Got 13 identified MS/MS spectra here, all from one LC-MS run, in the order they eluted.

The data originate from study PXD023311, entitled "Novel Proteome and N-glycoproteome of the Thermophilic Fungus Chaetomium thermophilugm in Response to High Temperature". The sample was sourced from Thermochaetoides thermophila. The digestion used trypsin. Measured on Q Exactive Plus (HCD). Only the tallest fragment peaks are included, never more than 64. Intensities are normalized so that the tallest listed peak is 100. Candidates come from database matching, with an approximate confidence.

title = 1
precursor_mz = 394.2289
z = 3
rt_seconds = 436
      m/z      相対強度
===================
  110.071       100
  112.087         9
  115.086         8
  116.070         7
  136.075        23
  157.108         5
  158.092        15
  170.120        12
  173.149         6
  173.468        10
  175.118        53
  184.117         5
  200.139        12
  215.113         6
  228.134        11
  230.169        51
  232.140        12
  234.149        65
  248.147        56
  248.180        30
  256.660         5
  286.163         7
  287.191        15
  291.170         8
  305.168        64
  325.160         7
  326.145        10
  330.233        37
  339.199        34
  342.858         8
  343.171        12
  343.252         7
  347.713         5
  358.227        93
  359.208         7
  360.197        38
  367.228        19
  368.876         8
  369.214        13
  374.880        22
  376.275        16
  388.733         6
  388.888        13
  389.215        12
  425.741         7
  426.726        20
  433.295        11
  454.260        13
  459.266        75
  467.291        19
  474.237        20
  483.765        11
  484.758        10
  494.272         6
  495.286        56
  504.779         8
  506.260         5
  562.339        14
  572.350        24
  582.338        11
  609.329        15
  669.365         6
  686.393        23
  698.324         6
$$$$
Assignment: [TMT6plex]-GAHNIVQGR
How sure: confident, 99%
Close rivals: none
Theoretical neutral mass: 1179.6675 Da
Mass error: -2.3 ppm
Bond coverage: 8 of 8
Residues whose order the peaks leave open: none
Fragment ions: immonium H 110.071, b2 358.227, y4 459.266, b4++ 305.168, b3++ 248.147, b3 495.286, y1 175.118, whole tag 230.169, y3 360.197, a2 330.233, y5 572.350, y6 686.393, a3 467.291, y1-NH3 158.092, b1 287.191, b4 609.329, y2 232.140, y3-NH3 343.171, internal NI-CO 200.139, internal NI 228.134, immonium R-NH3 112.087, y2-NH3 215.113, y6-NH3 669.365, y1-H2O 157.108

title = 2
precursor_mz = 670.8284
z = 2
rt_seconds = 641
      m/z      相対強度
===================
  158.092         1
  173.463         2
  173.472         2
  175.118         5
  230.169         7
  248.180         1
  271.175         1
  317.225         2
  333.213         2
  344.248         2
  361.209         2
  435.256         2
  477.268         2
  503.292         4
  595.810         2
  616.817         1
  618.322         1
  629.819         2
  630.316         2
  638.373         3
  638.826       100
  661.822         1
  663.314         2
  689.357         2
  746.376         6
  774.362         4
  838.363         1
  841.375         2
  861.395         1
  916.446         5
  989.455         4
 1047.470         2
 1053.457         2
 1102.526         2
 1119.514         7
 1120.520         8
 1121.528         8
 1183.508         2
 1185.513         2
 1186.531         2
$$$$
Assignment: [TMT6plex]-MGSM[Oxidation]GESQIR
How sure: fairly confident, 85%
Close rivals: [TMT6plex]-M[Oxidation]GSMGESQIR (doubtful, 5%)
Localization is not certain.
Theoretical neutral mass: 1339.6427 Da
Mass error: -0.3 ppm
Bond coverage: 5 of 9
Residues whose order the peaks leave open: G2-M4, G5-E6, S7-Q8
Fragment ions, taking the likeliest candidate: precursor-CH4SO++ 638.826, whole tag 230.169, y1 175.118, y9-CH4SO 916.446, b6-CH4SO 774.362, y4 503.292, b8-CH4SO 989.455, a3 477.268, b1 361.209, y6 689.357, b8 1053.457, a1 333.213, y2-NH3 271.175, b7-CH4SO 861.395, precursor-H2O++ 661.822, b6 838.363, y1-NH3 158.092

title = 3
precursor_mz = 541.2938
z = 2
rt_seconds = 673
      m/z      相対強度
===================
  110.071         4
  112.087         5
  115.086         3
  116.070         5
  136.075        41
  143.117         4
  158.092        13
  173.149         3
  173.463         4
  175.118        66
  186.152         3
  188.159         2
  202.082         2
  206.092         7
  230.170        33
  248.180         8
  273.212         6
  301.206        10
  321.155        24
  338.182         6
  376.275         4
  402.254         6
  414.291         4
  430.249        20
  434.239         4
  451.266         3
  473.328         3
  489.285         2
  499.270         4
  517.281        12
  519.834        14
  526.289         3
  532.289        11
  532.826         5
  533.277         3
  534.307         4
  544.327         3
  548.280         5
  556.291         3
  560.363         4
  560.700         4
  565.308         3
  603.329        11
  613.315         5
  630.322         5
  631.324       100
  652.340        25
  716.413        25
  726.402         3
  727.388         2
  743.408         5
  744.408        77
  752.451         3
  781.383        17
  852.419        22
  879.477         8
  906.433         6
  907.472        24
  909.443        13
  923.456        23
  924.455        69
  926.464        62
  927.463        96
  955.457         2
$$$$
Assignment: [TMT6plex]-AESNLYR
How sure: confident, 99%
Close rivals: none
Theoretical neutral mass: 1080.5767 Da
Mass error: -3.3 ppm
Bond coverage: 6 of 6
Residues whose order the peaks leave open: none
Fragment ions: b4 631.324, b5 744.408, y1 175.118, immonium Y 136.075, whole tag 230.170, a5 716.413, y5 652.340, y2-NH3 321.155, b6 907.472, b2 430.249, y6 781.383, y1-NH3 158.092, b3 517.281, a4 603.329, precursor-H2O++ 532.289, b1 301.206, a6 879.477, a1 273.212, y2 338.182, a2 402.254, b4-H2O 613.315, immonium R-NH3 112.087, y4-NH3 548.280, y3-NH3 434.239, b3-H2O 499.270, y3 451.266, y4 565.308, b5-H2O 726.402, internal SN 202.082, b5-NH3 727.388, a3 489.285

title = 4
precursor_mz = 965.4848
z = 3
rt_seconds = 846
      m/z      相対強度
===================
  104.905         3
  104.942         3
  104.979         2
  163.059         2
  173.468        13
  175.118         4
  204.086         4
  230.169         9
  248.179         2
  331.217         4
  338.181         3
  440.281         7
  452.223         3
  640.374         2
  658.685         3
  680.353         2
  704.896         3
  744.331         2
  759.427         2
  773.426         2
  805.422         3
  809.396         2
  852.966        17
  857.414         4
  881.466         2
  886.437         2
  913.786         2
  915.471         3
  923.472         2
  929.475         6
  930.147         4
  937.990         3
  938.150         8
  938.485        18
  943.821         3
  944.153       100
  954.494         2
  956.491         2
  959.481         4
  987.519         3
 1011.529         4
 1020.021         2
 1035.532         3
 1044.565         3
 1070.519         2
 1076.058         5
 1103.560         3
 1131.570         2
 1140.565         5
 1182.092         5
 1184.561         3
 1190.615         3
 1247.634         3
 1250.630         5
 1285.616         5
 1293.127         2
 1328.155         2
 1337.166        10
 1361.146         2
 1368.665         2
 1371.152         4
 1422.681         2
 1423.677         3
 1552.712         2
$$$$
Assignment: [TMT6plex]-THM[Oxidation]EELK[TMT6plex]EHTNNVLYENYR
How sure: confident, 99%
Close rivals: none
Theoretical neutral mass: 2893.4434 Da
Mass error: -3.8 ppm
Bond coverage: 13 of 18
Residues whose order the peaks leave open: H2-M3, L6-E8, Y15-E16
Fragment ions: precursor-CH4SO+++ 944.153, y7-H2O 938.485, whole tag 230.169, a2 440.281, y10 1285.616, y16++ 1140.565, b14++ 1076.058, y1 175.118, y14++ 1011.529, b1 331.217, precursor-H2O+++ 959.481, y6 857.414, y9 1184.561, y3 452.223, b9++ 805.422, y2 338.181, y11 isotope 1423.677, y11 1422.681, y8 1070.519, b4-CH4SO 680.353, y7 956.491, y5 744.331, y16-H2O++ 1131.570, b5-CH4SO 809.396

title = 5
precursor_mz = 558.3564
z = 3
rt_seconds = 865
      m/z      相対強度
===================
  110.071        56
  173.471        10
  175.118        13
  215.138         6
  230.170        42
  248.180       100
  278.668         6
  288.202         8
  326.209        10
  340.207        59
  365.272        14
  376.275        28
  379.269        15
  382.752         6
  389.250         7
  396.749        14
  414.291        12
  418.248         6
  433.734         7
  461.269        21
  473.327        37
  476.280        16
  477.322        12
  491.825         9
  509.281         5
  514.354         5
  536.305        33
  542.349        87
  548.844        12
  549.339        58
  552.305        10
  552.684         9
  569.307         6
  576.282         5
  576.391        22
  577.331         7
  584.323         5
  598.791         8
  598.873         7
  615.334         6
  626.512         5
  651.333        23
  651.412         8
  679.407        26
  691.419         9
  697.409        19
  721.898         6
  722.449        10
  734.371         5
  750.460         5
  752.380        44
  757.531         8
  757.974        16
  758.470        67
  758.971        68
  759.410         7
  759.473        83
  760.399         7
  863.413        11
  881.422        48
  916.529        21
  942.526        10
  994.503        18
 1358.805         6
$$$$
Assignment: [TMT6plex]-GK[TMT6plex]LPQDVTK[TMT6plex]
How sure: fairly confident, 90%
Close rivals: none
Theoretical neutral mass: 1672.0492 Da
Mass error: -1.1 ppm
Bond coverage: 5 of 8
Residues whose order the peaks leave open: G1-L3, P4-Q5
Fragment ions: b6++ 549.339, whole tag 230.170, y1 376.275, y3 576.391, y6 916.529, b3++ 379.269, y2 477.322, b5++ 491.825, y4 691.419, precursor-NH3+++ 552.684, b3 757.531, b7++ 598.873
Probably co-isolated: [TMT6plex]-ALQHLETDC[Carbamidomethyl]K[TMT6plex]/3 at m/z 558.31, with b2 414.291, y2 536.305, b3 542.349, y3 651.333, b4 679.407, y4 752.380, y5 881.422, y6 994.503

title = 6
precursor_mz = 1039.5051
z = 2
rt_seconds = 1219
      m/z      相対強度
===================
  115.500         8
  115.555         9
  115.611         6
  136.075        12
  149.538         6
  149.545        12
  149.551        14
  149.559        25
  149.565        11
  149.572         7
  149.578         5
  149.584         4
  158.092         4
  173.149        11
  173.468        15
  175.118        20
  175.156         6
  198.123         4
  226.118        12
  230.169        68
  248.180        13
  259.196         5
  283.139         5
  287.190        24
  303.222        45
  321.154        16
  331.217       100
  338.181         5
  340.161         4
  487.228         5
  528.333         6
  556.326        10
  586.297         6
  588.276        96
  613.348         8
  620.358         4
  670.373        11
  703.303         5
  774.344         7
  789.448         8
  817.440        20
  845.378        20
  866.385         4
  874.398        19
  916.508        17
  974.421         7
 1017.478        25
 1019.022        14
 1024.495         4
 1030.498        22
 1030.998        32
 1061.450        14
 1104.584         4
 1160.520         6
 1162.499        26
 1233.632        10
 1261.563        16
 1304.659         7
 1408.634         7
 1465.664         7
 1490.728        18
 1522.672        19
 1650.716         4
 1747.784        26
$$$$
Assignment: [TMT6plex]-TPQGGFVTSEAADSYYR
How sure: confident, 99%
Close rivals: none
Theoretical neutral mass: 2076.9955 Da
Mass error: +0.1 ppm
Bond coverage: 14 of 16
Residues whose order the peaks leave open: P2-Q3, S14-Y15
Fragment ions: b1 331.217, y4 588.276, whole tag 230.169, a1 303.222, precursor-NH3++ 1030.998, y10 1162.499, y16 1747.784, precursor-H2O++ 1030.498, b6 817.440, y1 175.118, y7 845.378, y14 1522.672, y16++ 874.398, b13 1490.728, b7 916.508, y11 1261.563, y2-NH3 321.154, y9 1061.450, internal PQ 226.118, immonium Y 136.075, b5 670.373, b3 556.326, b10 1233.632, b4 613.348, a6 789.448, y12 1408.634, y13 1465.664, y8 974.421, y6 774.344, b11 1304.659, internal PQGGFV 586.297, a3 528.333, internal PQGGF 487.228, y2 338.181, internal PQG 283.139, y5 703.303, y1-NH3 158.092, b9 1104.584, internal PQ-CO 198.123, internal PQGG 340.161

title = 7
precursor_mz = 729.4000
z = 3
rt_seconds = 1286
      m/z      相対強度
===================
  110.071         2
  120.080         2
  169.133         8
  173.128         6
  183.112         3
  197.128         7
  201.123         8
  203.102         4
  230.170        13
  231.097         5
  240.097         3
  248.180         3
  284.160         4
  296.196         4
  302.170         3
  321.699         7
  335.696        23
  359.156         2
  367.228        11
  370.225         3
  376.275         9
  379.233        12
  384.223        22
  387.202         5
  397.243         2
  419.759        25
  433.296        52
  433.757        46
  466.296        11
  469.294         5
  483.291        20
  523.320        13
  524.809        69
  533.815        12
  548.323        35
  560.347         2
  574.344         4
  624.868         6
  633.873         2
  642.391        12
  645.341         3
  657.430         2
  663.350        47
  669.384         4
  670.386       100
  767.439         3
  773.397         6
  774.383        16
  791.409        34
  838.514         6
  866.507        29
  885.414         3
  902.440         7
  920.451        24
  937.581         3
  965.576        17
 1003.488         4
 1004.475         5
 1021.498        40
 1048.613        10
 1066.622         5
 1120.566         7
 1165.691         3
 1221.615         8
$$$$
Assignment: [TMT6plex]-HVGFPVVTVTEQDDGK[TMT6plex]
How sure: confident, 99%
Close rivals: none
Theoretical neutral mass: 2185.1785 Da
Mass error: -0.1 ppm
Bond coverage: 15 of 15
Residues whose order the peaks leave open: none
Fragment ions: b4 670.386, b8-H2O++ 524.809, y2 433.296, y4 663.350, b6++ 433.757, y7 1021.498, y3 548.323, y5 791.409, b6 866.507, y6 920.451, b4++ 335.696, b5++ 384.223, b7++ 483.291, b7 965.576, y5-NH3 774.383, b3 523.320, whole tag 230.170, a4 642.391, b8++ 533.815, b2 466.296, b1 367.228, b8-H2O 1048.613, y1 376.275, internal PV-CO 169.133, internal VT 201.123, y9 1221.615, internal PV 197.128, y6-H2O 902.440, y8 1120.566, internal VT-CO 173.128, y5-H2O 773.397, a6 838.514, b10-H2O++ 624.868, b8 1066.622, internal TE 231.097, y7-NH3 1004.475, y5-H2O++ 387.202, internal PVV 296.196, internal TVT-H2O 284.160, internal TE-CO 203.102, b9-H2O++ 574.344, y7-H2O 1003.488, internal VT-H2O 183.112, a7 937.581, b9 1165.691, b5 767.439, internal TVT 302.170, y4-H2O 645.341, internal TEQ 359.156, immonium F 120.080, b10++ 633.873, internal PVVT 397.243, immonium H 110.071

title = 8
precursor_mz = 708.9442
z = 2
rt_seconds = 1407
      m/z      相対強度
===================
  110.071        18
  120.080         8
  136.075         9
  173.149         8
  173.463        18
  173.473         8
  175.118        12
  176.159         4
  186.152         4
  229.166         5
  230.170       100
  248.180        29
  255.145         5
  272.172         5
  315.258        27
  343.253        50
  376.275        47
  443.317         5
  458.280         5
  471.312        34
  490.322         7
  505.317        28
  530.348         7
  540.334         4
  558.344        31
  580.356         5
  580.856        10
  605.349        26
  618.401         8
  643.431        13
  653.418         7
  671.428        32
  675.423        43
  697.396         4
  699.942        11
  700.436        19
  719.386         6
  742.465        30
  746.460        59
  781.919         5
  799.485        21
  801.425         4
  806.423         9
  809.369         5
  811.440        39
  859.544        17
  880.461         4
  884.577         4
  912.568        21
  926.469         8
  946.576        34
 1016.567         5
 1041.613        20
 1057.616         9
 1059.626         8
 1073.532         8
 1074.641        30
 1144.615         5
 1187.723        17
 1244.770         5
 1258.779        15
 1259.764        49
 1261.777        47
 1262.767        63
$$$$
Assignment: [TMT6plex]-LQSIAGIEK[TMT6plex]
How sure: confident, 99%
Close rivals: none
Theoretical neutral mass: 1415.8754 Da
Mass error: -1.1 ppm
Bond coverage: 8 of 8
Residues whose order the peaks leave open: none
Fragment ions: whole tag 230.170, y5 746.460, b1 343.253, y1 376.275, y4 675.423, y7 946.576, b2 471.312, b4 671.428, b3 558.344, y8 1074.641, b5 742.465, y2 505.317, a1 315.258, b7 912.568, b6 799.485, b8 1041.613, precursor-NH3++ 700.436, y6 859.544, a4 643.431, precursor-H2O++ 699.942, y8-NH3 1057.616, y3 618.401, b4-H2O 653.418, a3 530.348, a2 443.317, b3-H2O 540.334, a7 884.577

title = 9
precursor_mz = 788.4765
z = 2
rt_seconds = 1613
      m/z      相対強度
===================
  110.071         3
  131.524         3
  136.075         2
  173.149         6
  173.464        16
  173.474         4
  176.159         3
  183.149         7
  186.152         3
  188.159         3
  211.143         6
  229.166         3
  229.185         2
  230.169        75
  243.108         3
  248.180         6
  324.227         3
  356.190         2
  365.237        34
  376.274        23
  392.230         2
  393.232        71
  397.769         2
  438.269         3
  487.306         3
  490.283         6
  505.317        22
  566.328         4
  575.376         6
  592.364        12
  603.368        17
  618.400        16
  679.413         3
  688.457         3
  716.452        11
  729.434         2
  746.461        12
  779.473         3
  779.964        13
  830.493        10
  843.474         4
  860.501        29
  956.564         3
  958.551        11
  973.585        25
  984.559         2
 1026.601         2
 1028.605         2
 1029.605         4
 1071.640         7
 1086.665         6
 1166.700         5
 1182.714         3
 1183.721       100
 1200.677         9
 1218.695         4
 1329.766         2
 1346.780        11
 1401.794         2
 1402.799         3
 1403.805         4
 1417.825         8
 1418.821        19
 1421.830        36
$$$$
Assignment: [TMT6plex]-YPILNQIEK[TMT6plex]
How sure: confident, 99%
Close rivals: none
Theoretical neutral mass: 1574.9438 Da
Mass error: -3.4 ppm
Bond coverage: 8 of 8
Residues whose order the peaks leave open: none
Fragment ions: y8 1183.721, whole tag 230.169, b1 393.232, a1 365.237, y5 860.501, y6 973.585, y1 376.274, y2 505.317, b3 603.368, y3 618.400, precursor-NH3++ 779.964, y4 746.461, y8++ 592.364, b4 716.452, b6 958.551, b5 830.493, b8 1200.677, internal PI-CO 183.149, b7 1071.640, y7 1086.665, a3 575.376, b2 490.283, internal PI 211.143, y8-NH3 1166.700, internal PILNQ 566.328, y5-NH3 843.474, a4 688.457, precursor-H2O++ 779.473, internal PILN 438.269, internal NQ 243.108, y6-NH3 956.564, internal PIL 324.227, internal PILNQI 679.413, y2-H2O 487.306, y4-NH3 729.434, internal LNQ 356.190, immonium Y 136.075

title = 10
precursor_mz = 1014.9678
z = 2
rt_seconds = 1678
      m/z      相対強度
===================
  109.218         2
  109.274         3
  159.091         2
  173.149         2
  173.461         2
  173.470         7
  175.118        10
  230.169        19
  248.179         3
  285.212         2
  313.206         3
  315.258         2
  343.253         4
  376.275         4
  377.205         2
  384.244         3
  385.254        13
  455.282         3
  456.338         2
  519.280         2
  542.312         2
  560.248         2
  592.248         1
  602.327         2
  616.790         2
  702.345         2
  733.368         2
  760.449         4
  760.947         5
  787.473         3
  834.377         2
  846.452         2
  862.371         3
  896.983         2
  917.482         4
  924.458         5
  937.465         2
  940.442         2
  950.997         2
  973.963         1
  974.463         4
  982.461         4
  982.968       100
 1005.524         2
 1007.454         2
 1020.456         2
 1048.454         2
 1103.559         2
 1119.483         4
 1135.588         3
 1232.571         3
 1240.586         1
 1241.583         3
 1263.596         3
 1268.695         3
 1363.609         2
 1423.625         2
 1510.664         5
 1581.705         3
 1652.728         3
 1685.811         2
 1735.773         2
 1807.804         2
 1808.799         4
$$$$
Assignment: [TMT6plex]-M[Oxidation]AASC[Carbamidomethyl]C[Carbamidomethyl]WALMNIAER
How sure: fairly confident, 90%
Close rivals: none
Theoretical neutral mass: 2027.9252 Da
Mass error: -2.1 ppm
Bond coverage: 11 of 14
Residues whose order the peaks leave open: N11-E14
Fragment ions: precursor-CH4SO++ 982.968, whole tag 230.169, y1 175.118, y12 1510.664, b8-CH4SO 1119.483, y8 917.482, b9-CH4SO 1232.571, b3-CH4SO 455.282, y10 1263.596, b2-CH4SO 384.244, y14 1652.728, b6-CH4SO 862.371, y13 1581.705, y11 1423.625, y9 1103.559, y7 846.452, y6 733.368, b1 377.205, b7-CH4SO 1048.454, y5 602.327, b5-CH4SO 702.345, b4-CH4SO 542.312, immonium W 159.091, b10-CH4SO 1363.609, b3 519.280

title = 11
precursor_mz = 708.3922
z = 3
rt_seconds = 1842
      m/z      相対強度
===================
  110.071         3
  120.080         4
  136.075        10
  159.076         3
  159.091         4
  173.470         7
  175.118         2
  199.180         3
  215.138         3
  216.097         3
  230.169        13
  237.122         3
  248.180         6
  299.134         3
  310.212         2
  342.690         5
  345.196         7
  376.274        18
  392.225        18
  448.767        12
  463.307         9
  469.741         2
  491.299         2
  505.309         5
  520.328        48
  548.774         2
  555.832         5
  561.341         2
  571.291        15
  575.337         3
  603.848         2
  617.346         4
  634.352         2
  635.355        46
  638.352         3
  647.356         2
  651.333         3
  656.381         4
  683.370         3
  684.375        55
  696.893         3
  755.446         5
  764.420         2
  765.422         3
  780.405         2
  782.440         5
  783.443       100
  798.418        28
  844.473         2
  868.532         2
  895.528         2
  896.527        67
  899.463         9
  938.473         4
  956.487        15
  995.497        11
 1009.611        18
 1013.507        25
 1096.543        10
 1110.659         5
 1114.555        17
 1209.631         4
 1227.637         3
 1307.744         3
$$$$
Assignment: [TMT6plex]-DPELVLLTGGTYDGSK[TMT6plex]
How sure: confident, 99%
Close rivals: none
Theoretical neutral mass: 2122.1563 Da
Mass error: -0.7 ppm
Bond coverage: 14 of 15
Residues whose order the peaks leave open: P2-E3
Fragment ions: b5 783.443, b6 896.527, b4 684.375, y3 520.328, y4 635.355, y5 798.418, y8 1013.507, b7 1009.611, y1 376.274, y9 1114.555, b3 571.291, y7 956.487, whole tag 230.169, y8-H2O 995.497, y9-H2O 1096.543, immonium Y 136.075, y6 899.463, y2 463.307, b1 345.196, a5 755.446, b8 1110.659, y7-H2O 938.473, a4 656.381, y10-H2O 1209.631, y4-H2O 617.346, internal TG 159.076, y10 1227.637, internal TGG 216.097, internal LT 215.138, b11-H2O 1307.744, y7-H2O++ 469.741, a6 868.532, y9-H2O++ 548.774, y5-H2O 780.405

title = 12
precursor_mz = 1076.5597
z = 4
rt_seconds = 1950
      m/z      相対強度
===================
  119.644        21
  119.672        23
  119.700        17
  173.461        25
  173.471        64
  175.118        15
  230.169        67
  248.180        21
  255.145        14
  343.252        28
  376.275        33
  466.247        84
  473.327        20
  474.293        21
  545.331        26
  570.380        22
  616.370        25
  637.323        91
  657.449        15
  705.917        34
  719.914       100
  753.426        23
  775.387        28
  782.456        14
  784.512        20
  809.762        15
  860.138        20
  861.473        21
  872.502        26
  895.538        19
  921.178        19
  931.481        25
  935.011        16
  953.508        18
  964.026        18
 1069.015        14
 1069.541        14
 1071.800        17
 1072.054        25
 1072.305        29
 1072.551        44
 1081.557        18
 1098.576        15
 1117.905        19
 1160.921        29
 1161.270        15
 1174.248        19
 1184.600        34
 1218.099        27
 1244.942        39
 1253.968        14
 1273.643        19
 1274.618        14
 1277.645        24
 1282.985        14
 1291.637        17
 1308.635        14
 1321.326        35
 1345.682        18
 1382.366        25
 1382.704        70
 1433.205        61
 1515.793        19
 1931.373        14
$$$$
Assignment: [TMT6plex]-LMAAHAEQK[TMT6plex]PWFGLEQEYTLLDLNDRPYGWPR
How sure: fairly confident, 90%
Close rivals: none
Theoretical neutral mass: 4302.2090 Da
Mass error: +0.2 ppm
Bond coverage: 14 of 31
Residues whose order the peaks leave open: A6-E7, P10-W11, G13-D22, L23-D25, P27-P31
Fragment ions: b9++ 719.914, y10++ 637.323, y7++ 466.247, whole tag 230.169, y23++ 1433.205, precursor-NH3++++ isotope 1072.551, precursor-NH3++++ 1072.305, y6 775.387, b1 343.252, y20++ 1218.099, b3 545.331, b4 616.370, y7 931.481, precursor-H2O++++ 1072.054, b5 753.426, b11++ 861.473, b2 474.293, b22++ 1515.793, y10 1273.643, b8 1081.557, b7 953.508, y21++ 1291.637, b12++ 935.011, y1 175.118, y2-NH3 255.145

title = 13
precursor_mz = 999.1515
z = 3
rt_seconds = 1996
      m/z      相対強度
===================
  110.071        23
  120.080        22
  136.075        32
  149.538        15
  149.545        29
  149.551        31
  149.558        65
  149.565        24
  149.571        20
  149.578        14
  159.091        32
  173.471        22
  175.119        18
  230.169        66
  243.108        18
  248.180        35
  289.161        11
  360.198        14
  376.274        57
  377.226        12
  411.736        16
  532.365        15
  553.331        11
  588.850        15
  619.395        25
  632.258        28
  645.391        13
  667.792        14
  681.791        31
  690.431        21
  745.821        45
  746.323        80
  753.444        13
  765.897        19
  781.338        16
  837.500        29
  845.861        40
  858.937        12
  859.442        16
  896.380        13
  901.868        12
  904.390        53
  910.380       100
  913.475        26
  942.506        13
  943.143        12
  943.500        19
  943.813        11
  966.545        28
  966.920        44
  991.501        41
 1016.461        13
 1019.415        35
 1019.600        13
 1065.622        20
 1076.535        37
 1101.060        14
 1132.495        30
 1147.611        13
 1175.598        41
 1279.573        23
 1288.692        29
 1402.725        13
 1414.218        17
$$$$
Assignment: [TMT6plex]-LGPQQC[Carbamidomethyl]YVLNQWFLDGTPC[Carbamidomethyl]EAGGR
How sure: confident, 99%
Close rivals: none
Theoretical neutral mass: 2994.4319 Da
Mass error: +0.2 ppm
Bond coverage: 14 of 23
Residues whose order the peaks leave open: L1-Q5, Q11-W12, G16-T17, P18-E20
Fragment ions: y7 746.323, whole tag 230.169, y9 904.390, b8 1175.598, y15-NH3++ 845.861, b7 1076.535, y10 1019.415, immonium Y 136.075, immonium W 159.091, y11 1132.495, b9 1288.692, b6 913.475, y12 1279.573, immonium F 120.080, y1 175.119, y4 360.198, a8 1147.611, b5 753.444, b10 1402.725, y3 289.161